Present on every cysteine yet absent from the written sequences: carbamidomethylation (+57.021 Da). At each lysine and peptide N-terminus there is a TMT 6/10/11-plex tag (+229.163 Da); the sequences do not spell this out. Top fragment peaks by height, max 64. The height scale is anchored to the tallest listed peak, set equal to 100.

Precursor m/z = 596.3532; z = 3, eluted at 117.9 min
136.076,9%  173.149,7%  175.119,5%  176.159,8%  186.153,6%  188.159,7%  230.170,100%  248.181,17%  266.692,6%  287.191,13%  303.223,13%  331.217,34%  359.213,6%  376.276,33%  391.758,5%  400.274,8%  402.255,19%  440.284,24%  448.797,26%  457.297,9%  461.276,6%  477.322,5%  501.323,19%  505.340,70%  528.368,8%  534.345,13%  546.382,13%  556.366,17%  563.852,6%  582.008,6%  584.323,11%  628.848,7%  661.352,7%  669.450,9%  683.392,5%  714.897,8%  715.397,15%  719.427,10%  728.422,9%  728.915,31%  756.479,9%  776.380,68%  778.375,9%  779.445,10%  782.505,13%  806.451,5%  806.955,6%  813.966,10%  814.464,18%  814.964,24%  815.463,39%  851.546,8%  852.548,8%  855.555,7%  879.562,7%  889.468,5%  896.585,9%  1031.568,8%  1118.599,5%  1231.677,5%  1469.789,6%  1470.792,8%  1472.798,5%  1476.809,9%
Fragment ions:
* 376.276 = y1+ +K
* 266.692 = y2++ +R
* 331.217 = y3++ +E
* 1031.568 = y7+
* 1118.599 = y8+ +S
* 1231.677 = y9+ +L
* 287.191 = b1+ +G
* 400.274 = b2+ +L
* 457.297 = b3+ +G
* 556.366 = b4+ +V
* 669.450 = b5+ +L
* 756.479 = b6+ +S
* 528.368 = a4+
* 230.170 = tag ion
Sequence: GLGVLSPSGEERK
Probability: 99%
Mods: only the fixed ones
Monoisotopic mass: 1786.0354 Da
Share of listed intensity explained: 28%
Backbone bonds with an ion: 9 of 12

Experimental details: In terms of species, the sample is from Homo sapiens. The sample: material: lung tissue; clinical group: never-smoker lung adenocarcinoma without EGFR or ALK alteration; extract: tryptic peptides, high-pH reversed-phase fraction, global proteome; fraction: 7. Protein digestion was performed with trypsin. Instrument: Q Exactive; fragmentation: HCD.